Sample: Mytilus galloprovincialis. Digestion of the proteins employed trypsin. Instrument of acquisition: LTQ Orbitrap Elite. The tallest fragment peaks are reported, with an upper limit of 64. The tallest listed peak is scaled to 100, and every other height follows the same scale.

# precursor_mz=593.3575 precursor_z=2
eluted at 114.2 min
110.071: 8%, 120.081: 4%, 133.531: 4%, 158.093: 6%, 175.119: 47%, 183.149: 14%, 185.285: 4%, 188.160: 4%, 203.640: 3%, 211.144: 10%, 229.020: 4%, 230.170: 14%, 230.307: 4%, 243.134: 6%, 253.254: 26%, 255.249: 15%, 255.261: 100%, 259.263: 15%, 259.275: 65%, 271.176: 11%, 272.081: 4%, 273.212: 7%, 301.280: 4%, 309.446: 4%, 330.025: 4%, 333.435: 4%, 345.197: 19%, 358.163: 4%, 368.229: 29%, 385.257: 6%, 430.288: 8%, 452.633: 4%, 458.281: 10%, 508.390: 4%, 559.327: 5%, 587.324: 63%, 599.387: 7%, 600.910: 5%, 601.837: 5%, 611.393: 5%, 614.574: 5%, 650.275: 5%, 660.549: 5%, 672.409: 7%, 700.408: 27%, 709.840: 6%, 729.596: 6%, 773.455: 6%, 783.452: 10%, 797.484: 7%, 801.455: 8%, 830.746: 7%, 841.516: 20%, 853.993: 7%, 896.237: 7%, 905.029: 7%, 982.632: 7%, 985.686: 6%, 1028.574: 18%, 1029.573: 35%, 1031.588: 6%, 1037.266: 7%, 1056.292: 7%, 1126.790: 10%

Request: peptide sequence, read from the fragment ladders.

Precursor neutral mass is 1184.700 Da (m/z 593.3575, charge state 2+).

y ions in order from the C-terminus, measured from water plus a proton (19.018):
y1 175.119: +156.101 = R
y3 385.257: +210.138 = a gap (could be L/I + P, in either order)
y5 599.387: +214.130 = a gap (could be L/I + T, in either order)
y7 841.516: +242.129 = a gap (could be E + L/I, in either order)
Interval from the last y ion to the full peptide (MH+): 344.19 = D with the terminal +229.16

Reading from the N-terminal end, the b series starts at a proton (1.007):
b1 345.197: +344.190 = D with the terminal +229.16
b2 458.281: +113.084 = L/I
b3 587.324: +129.043 = E
b4 700.408: +113.084 = L/I
b5 801.455: +101.047 = T
What is left from the last b ion to MH+ less water: 366.24 = an unresolved gap

These steps get as far as (+229.16)-DLELT{210.138}R, leaving the gaps open. Mass does not tell L from I, so L stands for either.

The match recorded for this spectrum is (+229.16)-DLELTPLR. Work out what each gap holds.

- PL: calculated 210.137, observed 210.138
The whole peptide comes to 1184.697 Da, against 1184.700 measured.

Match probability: 95%
Interpreted peaks: 175.119: y1, 385.257: y3, 599.387: y5, 841.516: y7, 345.197: b1, 458.281: b2, 587.324: b3, 700.408: b4, 801.455: b5, 158.093: y1-NH3, 271.176: y2-NH3, 368.229: y3-NH3, 783.452: b5-H2O, 430.288: a2, 559.327: a3, 672.409: a4, 773.455: a5, 230.170: whole tag